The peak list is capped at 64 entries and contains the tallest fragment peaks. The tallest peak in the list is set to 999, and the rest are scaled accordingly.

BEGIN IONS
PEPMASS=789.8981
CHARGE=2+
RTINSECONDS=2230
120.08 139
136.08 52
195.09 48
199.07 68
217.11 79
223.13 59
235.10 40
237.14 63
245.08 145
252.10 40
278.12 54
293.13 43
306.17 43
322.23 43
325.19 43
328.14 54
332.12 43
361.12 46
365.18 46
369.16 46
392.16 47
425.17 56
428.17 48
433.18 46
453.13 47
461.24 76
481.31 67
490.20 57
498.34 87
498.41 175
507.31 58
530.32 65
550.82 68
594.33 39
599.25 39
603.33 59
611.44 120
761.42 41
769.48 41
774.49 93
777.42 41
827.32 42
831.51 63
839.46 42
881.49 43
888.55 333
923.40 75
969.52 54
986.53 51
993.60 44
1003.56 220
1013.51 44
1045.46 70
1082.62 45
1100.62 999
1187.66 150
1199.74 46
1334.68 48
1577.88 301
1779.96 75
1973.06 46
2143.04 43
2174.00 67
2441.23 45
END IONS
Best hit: EDFSPDGGYIPRIL [0.99]
Modifications: none
Elemental formula: C72H107N17O23
Precursor mass error: +5.7 ppm
Explained intensity: 53%
Bonds covered: 9 of 13
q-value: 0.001
Species: Homo sapiens
Residues the ladder does not order: E1-D2, P11-L14
Fragment annotation: y(10) = 1100.62, y(8) = 888.55, y(9) = 1003.56, y(11) = 1187.66, b(2) = 245.08, imm. F = 120.08, y(5) = 611.44, y(6) = 774.49, y(4) = 498.34, y(10)^2 = 550.82, y(4)-NH3 = 481.31, int YIPR = 530.32, y(7) = 831.51, int PDGGY = 490.20, int GGY = 278.12, y(9)-NH3 = 986.53, y(12) = 1334.68, b(3) = 392.16, y(10)-H2O = 1082.62, int FS = 235.10, y(11)^2 = 594.33

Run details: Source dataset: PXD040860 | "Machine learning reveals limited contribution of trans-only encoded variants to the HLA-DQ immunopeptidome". Biological source: Homo sapiens. Conditions of this sample: run type: fraction series; strain: IHW09043; material: HLA-homozygous B lymphoblastoid cells; medium: RPMI with 15% fetal bovine serum and sodium pyruvate; extract: HLA-DQ-bound peptides (SPVL3 antibody affinity eluate); fraction: RP-HPLC fraction 24. Digestion enzyme: none used. The instrument in this experiment was TripleTOF 5600.